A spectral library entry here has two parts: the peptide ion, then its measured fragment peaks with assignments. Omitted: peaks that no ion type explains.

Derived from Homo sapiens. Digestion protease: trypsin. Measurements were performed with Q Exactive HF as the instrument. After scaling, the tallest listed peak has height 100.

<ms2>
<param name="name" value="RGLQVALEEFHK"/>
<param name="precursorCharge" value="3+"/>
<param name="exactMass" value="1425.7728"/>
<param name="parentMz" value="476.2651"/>
<mass>102.056 110.072 120.081 129.103 130.086 147.113 228.140 266.161 284.172 327.215 427.278 431.241 455.272 526.346 554.341 560.282 597.386 625.377 671.316 689.325 738.461 802.404 873.445</mass>
<relInt>7 48 47 23 12 21 12 13 30 25 11 12 100 30 66 5 10 37 11 32 8 19 21</relInt>
<ion>"Imm-E" "Imm-H" "Imm-F" "y1-H2O" "y1-NH3" "y1" "b4++" "y2-H2O" "y2" "b3" "a4" "y3" "b4" "a5" "b5" "y4" "a6" "b6" "y5-H2O" "y5" "b7" "y6" "y7"</ion>
</ms2>
ID confidence: confident, 99%

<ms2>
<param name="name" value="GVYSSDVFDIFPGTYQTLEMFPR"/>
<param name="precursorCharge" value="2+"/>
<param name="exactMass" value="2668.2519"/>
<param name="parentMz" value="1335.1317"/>
<mass>120.081 129.102 136.076 175.119 251.102 272.171 320.160 419.240 453.162 550.279 609.253 679.324 690.310 708.318 1021.515 1083.490 1184.570 1439.697 1586.762 1814.886</mass>
<relInt>4 7 24 4 6 15 7 7 8 17 5 6 7 12 4 4 13 100 42 5</relInt>
<ion>"Imm-F" "a2" "Imm-Y" "y1" "int YS" "y2" "b3" "y3" "int YSSD" "y4" "b6" "y5" "b7-H2O" "b7" "y8" "b10" "y9" "y12" "y13" "y15"</ion>
</ms2>
ID confidence: confident, 99%

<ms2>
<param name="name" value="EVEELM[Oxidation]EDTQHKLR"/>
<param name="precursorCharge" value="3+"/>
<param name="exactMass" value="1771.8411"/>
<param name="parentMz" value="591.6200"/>
<mass>102.055 110.072 175.119 201.124 211.108 229.119 340.151 391.736 416.297 504.767 513.771 555.291 587.289 611.830 643.829 708.350 782.463 1026.529</mass>
<relInt>31 14 32 100 8 13 9 10 10 11 17 12 35 12 16 11 12 17</relInt>
<ion>"a1" "Imm-H" "y1" "a2" "b2-H2O" "b2" "b3-H2O" "y6++" "y3" "y8-H2O++" "y8++" "y9-CH4SO++" "y9++" "y10-CH4SO++" "y10++" "y11++" "y6" "y8"</ion>
</ms2>
ID confidence: confident, 99%